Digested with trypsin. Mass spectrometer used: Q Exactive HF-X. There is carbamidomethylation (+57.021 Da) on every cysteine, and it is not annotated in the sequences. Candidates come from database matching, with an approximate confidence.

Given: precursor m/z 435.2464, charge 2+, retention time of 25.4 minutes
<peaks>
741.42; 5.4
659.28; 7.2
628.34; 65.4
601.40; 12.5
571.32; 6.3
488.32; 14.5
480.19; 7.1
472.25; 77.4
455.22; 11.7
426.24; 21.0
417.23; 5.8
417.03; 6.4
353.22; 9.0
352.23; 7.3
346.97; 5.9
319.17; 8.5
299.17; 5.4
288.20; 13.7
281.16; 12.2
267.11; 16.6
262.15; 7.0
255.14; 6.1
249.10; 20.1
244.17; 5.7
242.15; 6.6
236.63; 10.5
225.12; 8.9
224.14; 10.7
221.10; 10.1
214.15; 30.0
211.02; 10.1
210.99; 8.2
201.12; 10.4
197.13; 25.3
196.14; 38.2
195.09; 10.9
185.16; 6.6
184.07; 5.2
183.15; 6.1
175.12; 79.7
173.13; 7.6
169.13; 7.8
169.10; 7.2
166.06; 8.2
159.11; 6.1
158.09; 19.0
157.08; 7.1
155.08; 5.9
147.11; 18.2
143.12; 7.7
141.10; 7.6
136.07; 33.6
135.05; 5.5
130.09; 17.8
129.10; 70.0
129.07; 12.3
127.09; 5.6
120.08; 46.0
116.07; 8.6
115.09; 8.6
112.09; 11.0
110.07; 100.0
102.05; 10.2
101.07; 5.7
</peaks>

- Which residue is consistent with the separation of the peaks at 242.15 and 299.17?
  The gap amounts to 57.02; the matching residue is glycine (G) at residue mass 57.02.

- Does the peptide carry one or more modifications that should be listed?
  No reportable modification.

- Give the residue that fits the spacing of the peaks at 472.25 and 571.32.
  A difference of 99.07 is observed; it matches valine (V), residue mass 99.07.

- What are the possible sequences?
  1. QIGVPAER, very high, 98%

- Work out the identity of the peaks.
  a1 101.07
imm(E) 102.05
imm(R-NH3) 112.09
y1-NH3 158.09
y1 175.12
a2 214.15
b2-H2O 224.14
b2-NH3 225.12
y4²⁺ 236.63
b2 242.15
b3-H2O 281.16
b3 299.17
prec-H2O²⁺ 426.24
y4-NH3 455.22
y4 472.25
y5 571.32
y6 628.34
y7 741.42